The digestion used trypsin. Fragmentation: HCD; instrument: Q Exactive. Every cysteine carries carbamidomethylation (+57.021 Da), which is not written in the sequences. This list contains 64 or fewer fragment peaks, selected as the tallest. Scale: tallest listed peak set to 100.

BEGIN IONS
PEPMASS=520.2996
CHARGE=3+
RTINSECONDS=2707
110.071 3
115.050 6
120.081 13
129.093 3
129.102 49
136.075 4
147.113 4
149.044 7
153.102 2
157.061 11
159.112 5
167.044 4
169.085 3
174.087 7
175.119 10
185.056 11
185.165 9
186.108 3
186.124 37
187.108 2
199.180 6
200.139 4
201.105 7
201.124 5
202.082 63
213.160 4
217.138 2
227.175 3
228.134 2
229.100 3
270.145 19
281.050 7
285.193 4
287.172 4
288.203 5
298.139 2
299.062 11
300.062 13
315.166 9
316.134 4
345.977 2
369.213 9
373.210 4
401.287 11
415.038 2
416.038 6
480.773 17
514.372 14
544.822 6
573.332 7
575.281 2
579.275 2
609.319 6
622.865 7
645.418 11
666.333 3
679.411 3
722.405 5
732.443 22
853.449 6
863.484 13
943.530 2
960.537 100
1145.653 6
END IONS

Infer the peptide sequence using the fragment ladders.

In neutral form, the 3+ precursor at m/z 520.2996 has a mass of 1557.877 Da.

y series | from C-terminus | start H2O + H+ (19.018):
y1 175.119: +156.101 = R
y2 288.203: +113.084 = L/I
y3 401.287: +113.084 = L/I
y4 514.372: +113.085 = L/I
y5 645.418: +131.046 = M
y6 732.443: +87.025 = S
y7 863.484: +131.041 = M
y8 960.537: +97.053 = P
y10 1145.653: +185.116 = a mass that would fit G + K
Remaining mass between the last y ion and MH+: 413.23 = an open gap

The b ladder begins at 1.007 (a proton) and is read from the N-terminus:
b2 202.082: +201.075 = a mass that would fit N + S
b3 315.166: +113.084 = L/I

Joining the ladders at b 315.166 and y 1145.653: 99.07 = V

From these steps alone: {201.075}LV{185.116}PMSMLLLR. L stands for leucine or isoleucine, which have the same mass.

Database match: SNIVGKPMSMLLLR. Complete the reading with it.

201.075 = SN (calculated 201.075)
185.116 = GK (calculated 185.116)
Calculated mass 1557.873 Da; observed 1557.877 Da.

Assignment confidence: confident, 99%
Peak labels:
960.537 y8
202.082 b2
186.124 int GK
732.443 y6
480.773 y8++
514.372 y4
863.484 y7
185.056 b2-NH3
645.418 y5
401.287 y3
175.119 y1
315.166 b3
185.165 int IV-CO
201.105 int PM-CO
573.332 y10++
622.865 y11++
174.087 a2
1145.653 y10
544.822 y9++
199.180 int LL-CO
288.203 y2
287.172 a3
200.139 int NI-CO
316.134 int PMS
285.193 int VGK
213.160 int IV
229.100 int PM
679.411 y12++
227.175 int LL
228.134 int NI
298.139 b3-NH3